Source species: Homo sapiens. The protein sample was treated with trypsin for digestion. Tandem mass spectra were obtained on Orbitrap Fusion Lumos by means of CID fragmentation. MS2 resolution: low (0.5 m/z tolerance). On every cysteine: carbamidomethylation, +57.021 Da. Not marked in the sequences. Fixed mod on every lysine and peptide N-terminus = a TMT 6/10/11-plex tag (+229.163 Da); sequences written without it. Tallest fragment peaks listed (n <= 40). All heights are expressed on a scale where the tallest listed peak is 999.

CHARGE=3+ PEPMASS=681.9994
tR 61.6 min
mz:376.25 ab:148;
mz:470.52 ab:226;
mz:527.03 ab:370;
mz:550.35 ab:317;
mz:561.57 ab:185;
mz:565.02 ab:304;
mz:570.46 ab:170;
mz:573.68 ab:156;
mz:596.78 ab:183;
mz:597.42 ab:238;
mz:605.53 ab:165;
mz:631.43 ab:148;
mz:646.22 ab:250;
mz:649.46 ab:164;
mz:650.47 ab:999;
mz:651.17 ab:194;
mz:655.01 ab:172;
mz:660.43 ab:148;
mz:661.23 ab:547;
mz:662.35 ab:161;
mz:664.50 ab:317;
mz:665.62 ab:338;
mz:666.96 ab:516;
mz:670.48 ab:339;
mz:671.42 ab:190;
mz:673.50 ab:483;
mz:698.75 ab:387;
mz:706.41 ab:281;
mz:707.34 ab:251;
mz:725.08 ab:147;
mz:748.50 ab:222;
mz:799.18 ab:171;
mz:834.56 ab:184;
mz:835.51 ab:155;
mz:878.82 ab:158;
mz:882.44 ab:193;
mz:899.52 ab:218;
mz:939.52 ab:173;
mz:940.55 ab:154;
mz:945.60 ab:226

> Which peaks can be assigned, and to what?
527.03 is b8^2, 550.35 is y4, 561.57 is b9-H2O^2, 570.46 is b9^2, 649.46 is y5, 666.96 is y13^2, 698.75 is b12^2, 706.41 is y6, 834.56 is y7, 878.82 is b15^2, 882.44 is b6, 939.52 is b7

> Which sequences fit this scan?
DGYM[Oxidation]GIGLSAQGVNM[Oxidation]NR
Match probability: 0.99

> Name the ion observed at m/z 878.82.
The ion b15^2 gives the peak at m/z 878.82; it corresponds to the first 15 residues (DGYMGIGLSAQGVNM), charge 2+.

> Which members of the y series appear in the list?
y4, y5, y6, y7 and y13.

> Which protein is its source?
Ran-binding protein 10 (RANBP10, Q6VN20), residues 115 to 131 (shared; other genes: 1).

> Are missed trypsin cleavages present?
No, none.